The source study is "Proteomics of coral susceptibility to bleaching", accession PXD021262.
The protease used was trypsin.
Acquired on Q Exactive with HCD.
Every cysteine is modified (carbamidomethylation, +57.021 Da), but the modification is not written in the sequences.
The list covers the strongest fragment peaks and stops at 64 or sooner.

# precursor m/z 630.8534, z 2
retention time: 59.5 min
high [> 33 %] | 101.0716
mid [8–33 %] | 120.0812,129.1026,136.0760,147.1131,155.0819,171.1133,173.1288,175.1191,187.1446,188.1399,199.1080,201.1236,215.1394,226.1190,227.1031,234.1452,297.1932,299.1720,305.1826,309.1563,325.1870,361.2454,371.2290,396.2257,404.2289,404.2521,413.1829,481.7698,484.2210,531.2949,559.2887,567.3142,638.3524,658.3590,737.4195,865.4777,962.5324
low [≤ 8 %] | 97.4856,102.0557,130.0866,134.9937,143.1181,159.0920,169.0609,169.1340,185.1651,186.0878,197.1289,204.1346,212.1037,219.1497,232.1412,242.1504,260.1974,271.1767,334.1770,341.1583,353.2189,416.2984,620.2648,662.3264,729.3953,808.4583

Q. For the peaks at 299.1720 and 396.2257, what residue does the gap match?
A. The observed gap, 97.0537, agrees with the residue mass of proline (P), 97.0528.

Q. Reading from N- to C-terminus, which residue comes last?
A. That is lysine (K).

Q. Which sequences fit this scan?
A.
1. IGQPGAVAYVASK (99%)

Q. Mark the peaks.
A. 101.07 = imm(Q), 129.10 = y1-H2O, 130.09 = y1-NH3, 136.08 = imm(Y), 143.12 = a2, 147.11 = y1, 171.11 = b2, 226.12 = int PGA, 234.15 = y2, 242.15 = int AVA, 271.18 = a3, 299.17 = b3, 305.18 = y3, 325.19 = int PGAV, 334.18 = int VAY, 396.23 = b4, 404.25 = y4, 481.77 = y10++, 559.29 = int PGAVAY, 567.31 = y5, 638.35 = y6, 737.42 = y7, 808.46 = y8, 865.48 = y9, 962.53 = y10